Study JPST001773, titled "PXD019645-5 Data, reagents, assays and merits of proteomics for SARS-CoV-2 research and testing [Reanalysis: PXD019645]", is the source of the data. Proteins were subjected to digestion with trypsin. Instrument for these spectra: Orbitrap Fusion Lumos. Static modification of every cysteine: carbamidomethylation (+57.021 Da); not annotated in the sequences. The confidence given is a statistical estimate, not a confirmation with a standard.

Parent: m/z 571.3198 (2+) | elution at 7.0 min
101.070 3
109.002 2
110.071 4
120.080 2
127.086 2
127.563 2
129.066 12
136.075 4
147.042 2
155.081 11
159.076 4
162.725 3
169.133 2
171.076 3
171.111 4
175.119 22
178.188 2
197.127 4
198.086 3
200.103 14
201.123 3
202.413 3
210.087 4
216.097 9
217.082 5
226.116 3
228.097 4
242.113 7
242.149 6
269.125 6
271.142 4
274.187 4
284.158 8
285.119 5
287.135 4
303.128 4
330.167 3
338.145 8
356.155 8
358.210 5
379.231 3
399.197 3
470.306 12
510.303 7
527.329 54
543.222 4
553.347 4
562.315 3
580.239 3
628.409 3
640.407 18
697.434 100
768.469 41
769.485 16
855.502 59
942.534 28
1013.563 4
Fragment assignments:
ion	m/z
y1 +R	175.119
y2 +V	274.187
y4 +PV	470.306
y5 +G	527.329
y6 +L	640.407
y7 +G	697.434
y8 +A	768.469
y9 +S	855.502
y10 +S	942.534
y11 +A	1013.563
b2 +AG	129.066
b3 +A	200.103
b4 +S	287.135
y5-NH3	510.303
b4-H2O	269.125
b5-H2O	356.155
a2	101.070
precursor-H2O 2+	562.315
int(GP-CO)	127.086
int(GP)	155.081
int(AS)	159.076
int(PV-CO)	169.133
int(GL)	171.111
int(PV)	197.127
int(GAS-H2O)	198.086
int(GAS)	216.097
int(AGL)	242.149
int(GASS)	303.128
Call: AGASSAGLGPVVR (prob. 99%)
Bond coverage: 10 of 12
Residues the ladder does not order: A1-G2, P10-V11